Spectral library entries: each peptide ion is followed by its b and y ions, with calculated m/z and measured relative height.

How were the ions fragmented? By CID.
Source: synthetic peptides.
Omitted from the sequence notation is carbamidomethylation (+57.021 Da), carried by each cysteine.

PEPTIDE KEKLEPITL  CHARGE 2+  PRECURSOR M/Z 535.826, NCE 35
233.150 39 y2
250.166 1 b4²⁺
258.145 3 b2
314.687 1 b5²⁺
346.234 1 y3
363.213 1 b6²⁺
386.240 4 b3
407.258 1 y7²⁺
419.755 18 b7²⁺
443.286 32 y4
470.279 100 b8²⁺
471.779 3 y8²⁺
499.324 7 b4
572.329 4 y5
628.366 42 b5
685.413 2 y6
725.419 2 b6
813.508 6 y7
838.503 70 b7
939.551 5 b8
942.551 18 y8

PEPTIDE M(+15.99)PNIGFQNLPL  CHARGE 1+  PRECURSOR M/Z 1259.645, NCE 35
359.138 1 b3
456.282 1 y4
472.222 3 b4
529.244 3 b5
584.340 2 y5
676.312 4 b6
731.409 1 y6
788.430 3 y7
804.371 6 b7
901.514 15 y8
918.414 9 b8
1015.557 18 y9
1031.498 100 b9
1112.610 2 y10
1128.551 4 b10

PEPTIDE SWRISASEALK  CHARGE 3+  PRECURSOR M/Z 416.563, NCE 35
147.113 3 y1
166.121 1 y3²⁺
215.614 3 b3²⁺
230.642 1 y4²⁺
260.197 3 y2
272.156 7 b4²⁺
274.119 34 b2
274.158 34 y5²⁺
309.676 5 y6²⁺
315.672 19 b5²⁺
331.234 17 y3
351.190 9 b6²⁺
353.193 6 y7²⁺
394.706 10 b7²⁺
430.220 9 b3
459.227 4 b8²⁺
460.277 18 y4
487.785 100 y9²⁺
494.746 3 b9²⁺
543.304 13 b4
547.309 49 y5
551.288 2 b10²⁺
580.825 34 y10²⁺
618.346 37 y6
630.336 7 b5
701.373 11 b6
705.378 17 y7
788.405 2 b7
818.462 1 y8
917.448 1 b8
988.485 1 b9

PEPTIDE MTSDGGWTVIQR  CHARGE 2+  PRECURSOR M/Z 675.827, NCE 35
233.095 10 b2
303.178 25 y2
320.127 1 b3
416.262 72 y3
430.243 12 y7²⁺
435.154 19 b4
492.176 11 b5
515.330 40 y4
516.267 15 y9²⁺
549.197 10 b6
559.783 26 y10²⁺
610.307 46 y11²⁺
616.378 100 y5
735.277 33 b7
802.457 27 y6
836.324 9 b8
859.478 24 y7
916.500 49 y8
935.393 19 b9
1031.527 28 y9
1048.477 7 b10
1118.559 33 y10
1176.535 24 b11
1219.607 5 y11

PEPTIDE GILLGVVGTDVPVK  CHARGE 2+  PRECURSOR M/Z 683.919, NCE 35
246.181 1 y2
284.197 11 b3
343.234 72 y3
397.281 11 b4
442.302 25 y4
454.302 5 b5
457.271 1 y9²⁺
542.324 7 y11²⁺
553.371 34 b6
557.329 16 y5
598.866 11 y12²⁺
652.439 74 b7
655.408 4 y13²⁺
658.377 26 y6
709.461 22 b8
715.398 89 y7
810.508 10 b9
814.467 50 y8
913.535 9 y9
925.535 22 b10
970.557 43 y10
1024.604 100 b11
1083.641 10 y11
1121.656 1 b12
1196.725 1 y12
1220.725 16 b13

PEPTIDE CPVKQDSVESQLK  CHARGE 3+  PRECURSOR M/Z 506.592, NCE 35
147.113 5 y1
238.147 1 y4²⁺
243.131 2 b4²⁺
258.091 5 b2
260.197 5 y2
302.669 4 y5²⁺
307.160 3 b5²⁺
352.203 9 y6²⁺
357.159 11 b3
364.673 19 b6²⁺
388.255 3 y3
408.189 17 b7²⁺
453.232 9 y8²⁺
457.724 18 b8²⁺
475.287 42 y4
485.254 18 b4
517.262 8 y9²⁺
522.245 7 b9²⁺
565.761 5 b10²⁺
581.309 11 y10²⁺
604.330 100 y5
613.313 5 b5
629.790 9 b11²⁺
630.843 21 y11²⁺
679.370 22 y12²⁺
686.332 7 b12²⁺
703.398 35 y6
728.340 8 b6
790.430 13 y7
815.372 10 b7
905.457 4 y8
914.440 3 b8
1033.516 1 y9
1043.483 1 b9
1258.573 1 b11

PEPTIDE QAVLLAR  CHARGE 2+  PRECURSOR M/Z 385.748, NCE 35
175.119 18 y1
200.103 8 b2
236.666 3 y4²⁺
246.156 100 y2
286.200 11 y5²⁺
299.171 11 b3
321.719 1 y6²⁺
359.240 58 y3
412.255 2 b4
472.324 32 y4
525.340 2 b5
571.393 18 y5
596.377 1 b6
642.430 2 y6

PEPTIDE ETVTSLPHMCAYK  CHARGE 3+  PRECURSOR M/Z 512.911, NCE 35
147.113 1 y1
231.098 1 b2
271.126 1 y4²⁺
310.176 1 y2
330.166 1 b3
336.646 1 y5²⁺
405.175 39 y6²⁺
431.214 1 b4
433.224 1 b8²⁺
453.702 37 y7²⁺
510.244 1 y8²⁺
518.246 1 b5
541.244 1 y4
553.760 100 y9²⁺
578.760 1 b10²⁺
604.284 87 y10²⁺
614.278 1 b11²⁺
631.330 2 b6
653.818 17 y11²⁺
672.284 2 y5
695.810 9 b12²⁺
704.342 1 y12²⁺
728.383 1 b7
809.343 2 y6
865.441 1 b8
906.396 1 y7
1019.480 1 y8

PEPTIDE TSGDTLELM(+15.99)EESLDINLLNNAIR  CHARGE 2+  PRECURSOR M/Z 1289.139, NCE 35
359.240 1 y3
361.135 1 b4
462.183 1 b5
473.283 6 y4
575.267 3 b6
587.326 23 y5
678.386 1 y12²⁺
700.410 26 y6
704.310 5 b7
742.907 1 y13²⁺
807.428 1 y14²⁺
813.494 21 y7
817.394 5 b8
880.946 1 y15²⁺
927.537 100 y8
937.488 2 y16²⁺
964.429 5 b9
1002.009 1 y17²⁺
1040.621 44 y9
1058.551 3 y18²⁺
1093.472 7 b10
1109.075 2 y19²⁺
1155.648 88 y10
1166.589 1 y20²⁺
1222.514 15 b11
1268.732 26 y11
1309.546 4 b12
1355.764 57 y12
1422.630 13 b13
1484.807 26 y13
1537.657 20 b14
1613.849 33 y14
1650.741 16 b15
1760.885 30 y15
1764.784 7 b16
1873.969 26 y16
1877.868 10 b17
1990.953 7 b18

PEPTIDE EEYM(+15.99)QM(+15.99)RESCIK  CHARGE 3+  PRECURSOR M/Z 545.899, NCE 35
210.617 1 y3²⁺
254.133 1 y4²⁺
259.092 1 b2
260.197 1 y2
396.705 15 y6²⁺
420.228 1 y3
422.156 1 b3
470.223 18 y7²⁺
500.697 1 b7²⁺
507.260 7 y4
534.252 100 y8²⁺
565.218 1 b8²⁺
569.191 1 b4
607.770 32 y9²⁺
608.734 6 b9²⁺
636.302 4 y5
688.749 1 b10²⁺
689.302 22 y10²⁺
697.250 1 b5
745.291 3 b11²⁺
792.403 1 y6
844.285 1 b6
1216.461 1 b9